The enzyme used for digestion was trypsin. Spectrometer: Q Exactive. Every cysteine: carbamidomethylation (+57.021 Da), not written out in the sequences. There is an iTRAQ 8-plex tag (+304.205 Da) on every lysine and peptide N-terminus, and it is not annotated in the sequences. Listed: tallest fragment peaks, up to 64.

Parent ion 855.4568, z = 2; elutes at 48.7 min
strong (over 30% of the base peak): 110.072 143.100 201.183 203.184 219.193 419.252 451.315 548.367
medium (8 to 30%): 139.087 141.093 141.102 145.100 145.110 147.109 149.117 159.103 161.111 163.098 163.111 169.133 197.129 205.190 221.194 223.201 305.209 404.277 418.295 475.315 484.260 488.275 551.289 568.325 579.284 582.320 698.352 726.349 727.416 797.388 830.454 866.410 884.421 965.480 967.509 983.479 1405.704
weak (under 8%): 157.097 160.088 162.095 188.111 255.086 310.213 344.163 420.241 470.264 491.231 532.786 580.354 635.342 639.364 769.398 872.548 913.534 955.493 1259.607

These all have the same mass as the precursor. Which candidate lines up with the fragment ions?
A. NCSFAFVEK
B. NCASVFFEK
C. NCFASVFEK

C fits best. How many b and y ions match? 6 for A, 7 for B and 11 for C.

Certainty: 0.99
Identified fragments: 305.209 [intact tag], 419.252 [b1], 451.315 [y1], 551.289 [a2], 579.284 [b2], 580.354 [y2], 698.352 [a3], 726.349 [b3], 727.416 [y3], 797.388 [b4], 866.410 [b5-H2O], 884.421 [b5], 913.534 [y5], 955.493 [a6], 965.480 [b6-H2O], 983.479 [b6], 1259.607 [b8]